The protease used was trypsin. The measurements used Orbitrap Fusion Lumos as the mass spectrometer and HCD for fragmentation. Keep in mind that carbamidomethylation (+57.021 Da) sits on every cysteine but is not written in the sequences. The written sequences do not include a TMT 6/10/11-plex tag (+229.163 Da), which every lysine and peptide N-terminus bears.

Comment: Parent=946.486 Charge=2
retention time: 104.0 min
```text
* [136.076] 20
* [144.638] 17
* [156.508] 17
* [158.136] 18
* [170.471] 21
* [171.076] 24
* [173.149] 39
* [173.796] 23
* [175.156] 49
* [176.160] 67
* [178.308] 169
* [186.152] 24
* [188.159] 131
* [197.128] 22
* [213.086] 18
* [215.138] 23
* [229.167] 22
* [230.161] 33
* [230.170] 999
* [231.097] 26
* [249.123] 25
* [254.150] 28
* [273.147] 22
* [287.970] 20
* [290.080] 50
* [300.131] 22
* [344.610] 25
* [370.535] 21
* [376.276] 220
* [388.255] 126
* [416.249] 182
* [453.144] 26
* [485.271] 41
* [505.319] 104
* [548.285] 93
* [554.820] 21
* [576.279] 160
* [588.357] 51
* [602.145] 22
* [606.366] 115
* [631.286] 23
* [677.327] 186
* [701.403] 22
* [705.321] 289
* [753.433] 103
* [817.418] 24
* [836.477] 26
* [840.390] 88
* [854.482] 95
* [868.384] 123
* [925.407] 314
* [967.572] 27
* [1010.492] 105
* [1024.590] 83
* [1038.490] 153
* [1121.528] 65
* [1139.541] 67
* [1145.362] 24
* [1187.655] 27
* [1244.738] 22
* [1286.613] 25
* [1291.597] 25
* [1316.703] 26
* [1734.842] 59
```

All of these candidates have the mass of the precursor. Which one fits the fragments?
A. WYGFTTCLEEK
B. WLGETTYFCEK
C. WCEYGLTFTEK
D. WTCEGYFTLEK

WCEYGLTFTEK, choice C. Matching the b and y ions to the spectrum gives 3 for A, 3 for B, 17 for C and 4 for D.

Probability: 0.99
Ions assigned: 136.076: Imm-Y, 197.128: int LT-H2O, 213.086: int TE-H2O, 215.138: int LT, 230.170: intact tag, 231.097: int TE, 249.123: int TF, 290.080: int CE, 376.276: y(1), 388.255: a(1), 416.249: b(1), 453.144: int CEY, 505.319: y(2), 548.285: a(2), 576.279: b(2), 588.357: y(3)-H2O, 606.366: y(3), 677.327: a(3), 705.321: b(3), 753.433: y(4), 836.477: y(5)-H2O, 840.390: a(4), 854.482: y(5), 868.384: b(4), 925.407: b(5), 967.572: y(6), 1010.492: a(6), 1024.590: y(7), 1038.490: b(6), 1121.528: b(7)-H2O, 1139.541: b(7), 1187.655: y(8), 1286.613: b(8), 1316.703: y(9)